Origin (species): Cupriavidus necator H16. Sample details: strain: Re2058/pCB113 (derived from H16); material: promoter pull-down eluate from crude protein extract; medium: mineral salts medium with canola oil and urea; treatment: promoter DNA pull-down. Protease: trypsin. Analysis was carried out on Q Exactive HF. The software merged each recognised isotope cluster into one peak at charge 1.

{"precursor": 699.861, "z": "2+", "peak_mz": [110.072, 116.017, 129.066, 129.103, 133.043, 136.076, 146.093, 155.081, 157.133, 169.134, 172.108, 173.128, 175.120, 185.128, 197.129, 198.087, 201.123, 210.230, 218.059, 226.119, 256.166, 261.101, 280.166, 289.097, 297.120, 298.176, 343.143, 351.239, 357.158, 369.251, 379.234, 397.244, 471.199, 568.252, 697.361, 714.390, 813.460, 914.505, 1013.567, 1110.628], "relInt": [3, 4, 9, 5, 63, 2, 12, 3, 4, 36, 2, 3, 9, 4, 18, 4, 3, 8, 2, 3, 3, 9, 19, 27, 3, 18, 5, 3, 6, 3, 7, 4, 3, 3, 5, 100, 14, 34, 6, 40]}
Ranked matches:
1) AGC(+57.02)PVTVPGATVNR (99%)
Mods: carbamidomethylation on C3
Theoretical neutral mass: 1397.7085 Da
Intensity explained: 85%
Bonds covered: 7 of 13
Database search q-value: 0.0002
Source protein: Acetyl-CoA C-acyltransferase (H16_A1528, Q0KBG1)
Residues: 75-88
Protein's organism: Cupriavidus necator
Observed mass: 1397.707 Da
Ions assigned:
  175.12 y1 +R
  714.39 y7
  813.46 y8 +V
  914.51 y9 +T
  1013.57 y10 +V
  1110.63 y11 +P
  129.07 b2 +AG
  289.10 b3 +C(+57.02)
  697.36 y7-NH3
  568.25 b6-H2O
  261.10 a3
  155.08 PG internal
  169.13 PV-CO internal
  173.13 VT-CO internal
  197.13 PV internal
  201.12 VT internal
  218.06 GC(+57.02) internal
  226.12 PGA internal
  280.17 PVT-H2O internal
  298.18 PVT internal
  357.16 C(+57.02)PV internal
  397.24 PVTV internal
  133.04 C(cam) immonium